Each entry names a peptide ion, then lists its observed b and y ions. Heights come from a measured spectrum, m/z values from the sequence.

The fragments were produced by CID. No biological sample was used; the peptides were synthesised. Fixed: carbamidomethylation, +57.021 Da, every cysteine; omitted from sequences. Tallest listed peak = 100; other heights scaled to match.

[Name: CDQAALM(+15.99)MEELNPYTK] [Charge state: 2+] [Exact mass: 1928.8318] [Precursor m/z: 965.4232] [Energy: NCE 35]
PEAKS
276.065   1 <b2>
404.123   3 <b3>
411.224   1 <y3>
475.161   4 <b4>
497.248   1 <y8 2+>
508.277   30 <y4>
546.198   6 <b5>
622.320   16 <y5>
636.286   1 <y10 2+>
659.282   7 <b6>
728.347   1 <y12 2+>
735.404   8 <y6>
806.317   5 <b7>
827.894   5 <y14 2+>
864.446   12 <y7>
885.408   1 <y15 2+>
937.358   100 <b8>
993.489   7 <y8>
1066.400   6 <b9>
1124.529   12 <y9>
1195.443   4 <b10>
1271.565   21 <y10>
1308.527   15 <b11>
1384.649   19 <y11>
1422.570   29 <b12>
1455.686   11 <y12>
1526.723   4 <y13>
1654.781   1 <y14>
1682.686   2 <b14>
1783.734   2 <b15>

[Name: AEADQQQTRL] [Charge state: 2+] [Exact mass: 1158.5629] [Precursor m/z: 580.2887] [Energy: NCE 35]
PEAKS
201.087   14 <b2>
272.124   7 <b3>
288.203   20 <y2>
323.188   1 <y5 2+>
387.151   11 <b4>
387.217   11 <y6 2+>
389.251   26 <y3>
444.730   2 <y7 2+>
480.249   35 <y8 2+>
514.741   100 <b9 2+>
515.210   100 <b5>
517.309   24 <y4>
544.770   3 <y9 2+>
643.268   9 <b6>
645.368   23 <y5>
771.327   10 <b7>
773.426   17 <y6>
872.374   10 <b8>
888.453   18 <y7>
959.490   26 <y8>
1028.476   1 <b9>
1088.533   1 <y9>

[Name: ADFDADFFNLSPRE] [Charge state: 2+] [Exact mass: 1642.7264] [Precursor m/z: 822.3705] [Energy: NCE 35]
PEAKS
304.162   2 <y2>
334.140   1 <b3>
401.214   52 <y3>
449.167   4 <b4>
488.246   100 <y4>
505.259   1 <y8 2+>
520.204   5 <b5>
598.291   1 <y10 2+>
601.330   15 <y5>
635.231   7 <b6>
655.804   1 <y11 2+>
715.373   26 <y6>
729.338   7 <y12 2+>
748.844   3 <b13 2+>
782.299   10 <b7>
862.442   25 <y7>
929.368   16 <b8>
1009.510   18 <y8>
1043.411   8 <b9>
1124.537   18 <y9>
1156.495   64 <b10>
1195.574   6 <y10>
1243.527   42 <b11>
1310.601   3 <y11>
1340.579   1 <b12>
1457.670   1 <y12>
1496.680   1 <b13>
1572.697   1 <y13>

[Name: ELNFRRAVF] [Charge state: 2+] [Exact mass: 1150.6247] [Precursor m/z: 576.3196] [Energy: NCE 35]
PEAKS
166.086   2 <y1>
243.134   2 <b2>
265.155   2 <y2>
324.701   1 <y5 2+>
336.192   1 <y3>
357.177   1 <b3>
398.235   5 <y6 2+>
408.727   14 <b6 2+>
444.246   19 <b7 2+>
455.256   5 <y7 2+>
492.293   9 <y4>
493.780   38 <b8 2+>
504.245   4 <b4>
511.798   100 <y8 2+>
648.394   1 <y5>
660.346   4 <b5>
795.462   1 <y6>
816.448   1 <b6>
887.485   1 <b7>
909.505   1 <y7>
986.553   1 <b8>

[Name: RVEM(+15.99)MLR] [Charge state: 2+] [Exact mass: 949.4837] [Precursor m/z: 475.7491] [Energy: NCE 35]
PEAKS
175.119   76 <y1>
256.177   7 <b2>
266.631   6 <b4 2+>
288.203   9 <y2>
332.151   6 <b5 2+>
348.164   13 <y5 2+>
385.219   54 <b3>
397.699   16 <y6 2+>
419.243   52 <y3>
532.255   15 <b4>
566.279   47 <y4>
663.295   51 <b5>
695.321   10 <y5>
776.379   100 <b6>
794.390   32 <y6>

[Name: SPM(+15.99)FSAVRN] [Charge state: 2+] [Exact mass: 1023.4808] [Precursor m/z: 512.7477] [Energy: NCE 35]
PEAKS
185.092   10 <b2>
230.137   1 <y4 2+>
289.162   38 <y2>
332.127   10 <b3>
347.188   1 <y6 2+>
388.230   63 <y3>
420.705   100 <y7 2+>
446.721   96 <b8 2+>
459.267   50 <y4>
469.232   91 <y8 2+>
479.196   34 <b4>
546.299   95 <y5>
566.228   17 <b5>
637.265   9 <b6>
693.368   80 <y6>
736.333   17 <b7>
840.403   38 <y7>
892.435   12 <b8>
937.456   1 <y8>

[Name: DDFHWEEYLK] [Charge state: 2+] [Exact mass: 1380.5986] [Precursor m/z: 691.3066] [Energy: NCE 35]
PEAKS
231.061   1 <b2>
260.197   4 <y2>
341.176   1 <y5 2+>
378.130   1 <b3>
423.260   11 <y3>
434.216   1 <y6 2+>
480.180   1 <b7 2+>
502.745   40 <y7 2+>
515.188   19 <b4>
552.303   12 <y4>
561.712   1 <b8 2+>
576.280   100 <y8 2+>
618.254   1 <b9 2+>
633.793   33 <y9 2+>
681.345   18 <y5>
701.268   6 <b5>
830.310   10 <b6>
867.425   68 <y6>
959.353   14 <b7>
1004.484   17 <y7>
1122.416   16 <b8>
1151.552   2 <y8>
1235.500   17 <b9>

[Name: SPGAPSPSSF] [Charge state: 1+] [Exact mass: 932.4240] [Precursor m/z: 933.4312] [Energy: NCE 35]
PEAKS
313.151   2 <b4>
340.150   1 <y3>
410.203   1 <b5>
437.203   46 <y4>
497.235   12 <b6>
524.235   3 <y5>
594.288   1 <b7>
621.288   100 <y6>
681.320   5 <b8>
692.325   13 <y7>
749.346   26 <y8>
768.352   12 <b9>
846.399   8 <y9>

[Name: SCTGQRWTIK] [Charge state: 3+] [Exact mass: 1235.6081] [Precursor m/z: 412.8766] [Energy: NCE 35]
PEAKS
147.113   2 <y1>
181.126   1 <y3 2+>
248.070   13 <b2>
260.197   5 <y2>
274.166   1 <y4 2+>
345.653   1 <b6 2+>
349.118   2 <b3>
352.216   1 <y5 2+>
361.245   1 <y3>
406.139   1 <b4>
416.245   1 <y6 2+>
438.693   1 <b7 2+>
444.756   13 <y7 2+>
489.217   1 <b8 2+>
495.280   100 <y8 2+>
534.198   1 <b5>
545.759   1 <b9 2+>
547.324   1 <y4>
575.295   15 <y9 2+>
690.299   1 <b6>
703.425   1 <y5>
831.484   1 <y6>
876.378   1 <b7>
977.426   1 <b8>

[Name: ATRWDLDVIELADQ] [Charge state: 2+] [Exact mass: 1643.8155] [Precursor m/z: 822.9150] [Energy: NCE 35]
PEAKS
262.103   16 <y2>
329.193   3 <b3>
333.140   17 <y3>
446.225   21 <y4>
479.243   1 <b8 2+>
515.273   2 <b4>
535.785   2 <b9 2+>
575.267   36 <y5>
600.306   19 <b10 2+>
630.299   7 <b5>
656.848   25 <b11 2+>
688.351   36 <y6>
692.367   25 <b12 2+>
736.873   1 <y12 2+>
743.383   18 <b6>
749.880   32 <b13 2+>
787.396   8 <y13 2+>
787.420   8 <y7>
858.410   15 <b7>
902.447   7 <y8>
957.479   61 <b8>
1015.531   3 <y9>
1070.563   100 <b9>
1130.558   2 <y10>
1199.605   58 <b10>
1312.690   61 <b11>
1316.637   3 <y11>
1383.727   54 <b12>
1472.738   1 <y12>
1498.754   23 <b13>

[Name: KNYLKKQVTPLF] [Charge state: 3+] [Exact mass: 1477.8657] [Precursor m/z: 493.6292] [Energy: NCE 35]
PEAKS
166.086   19 <y1>
243.145   1 <b2>
260.150   1 <b4 2+>
279.170   1 <y2>
324.197   1 <b5 2+>
376.223   4 <y3>
388.245   1 <b6 2+>
406.208   1 <b3>
452.274   1 <b7 2+>
477.271   2 <y4>
501.808   3 <b8 2+>
519.293   1 <b4>
537.340   1 <y9 2+>
552.332   10 <b9 2+>
576.339   1 <y5>
600.859   3 <b10 2+>
618.871   1 <y10 2+>
647.388   1 <b5>
657.401   100 <b11 2+>
675.893   11 <y11 2+>
704.398   1 <y6>
775.482   1 <b6>
832.493   1 <y7>
903.541   1 <b7>
960.588   1 <y8>
1002.609   1 <b8>
1073.672   1 <y9>
1103.657   1 <b9>

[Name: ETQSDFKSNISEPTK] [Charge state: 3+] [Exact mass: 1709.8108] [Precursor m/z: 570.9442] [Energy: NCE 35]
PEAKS
173.110   1 <y3 2+>
231.098   2 <b2>
248.160   1 <y2>
281.148   2 <y5 2+>
337.690   13 <y6 2+>
345.213   10 <y3>
359.156   1 <b3>
394.711   4 <y7 2+>
418.693   1 <b7 2+>
438.227   5 <y8 2+>
446.188   1 <b4>
462.209   1 <b8 2+>
474.256   10 <y4>
502.275   37 <y9 2+>
561.215   100 <b5>
561.288   100 <y5>
575.772   3 <b10 2+>
575.809   3 <y10 2+>
619.288   2 <b11 2+>
633.322   32 <y11 2+>
674.372   17 <y6>
676.838   69 <y12 2+>
683.810   1 <b12 2+>
708.284   1 <b6>
732.336   3 <b13 2+>
740.868   20 <y13 2+>
782.860   1 <b14 2+>
788.415   7 <y7>
836.378   1 <b7>
875.447   6 <y8>
923.411   1 <b8>
1003.542   4 <y9>
1037.453   1 <b9>

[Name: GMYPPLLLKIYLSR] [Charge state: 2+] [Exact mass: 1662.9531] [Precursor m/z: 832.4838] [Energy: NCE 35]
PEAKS
262.151   1 <y2>
352.133   2 <b3>
375.235   1 <y3>
449.185   1 <b4>
503.326   3 <y8 2+>
507.296   1 <b9 2+>
538.298   5 <y4>
546.238   2 <b5>
608.395   5 <y10 2+>
645.370   1 <b11 2+>
651.382   4 <y5>
656.921   100 <y11 2+>
659.322   7 <b6>
738.453   19 <y12 2+>
745.428   2 <b13 2+>
772.406   5 <b7>
779.477   8 <y6>
803.973   2 <y13 2+>
885.490   3 <b8>
892.561   6 <y7>
1005.646   4 <y8>
1013.585   1 <b9>
1118.730   1 <y9>
1126.669   3 <b10>
1215.782   10 <y10>
1289.733   1 <b11>
1312.835   11 <y11>
1402.817   1 <b12>
1475.898   1 <y12>
1489.849   1 <b13>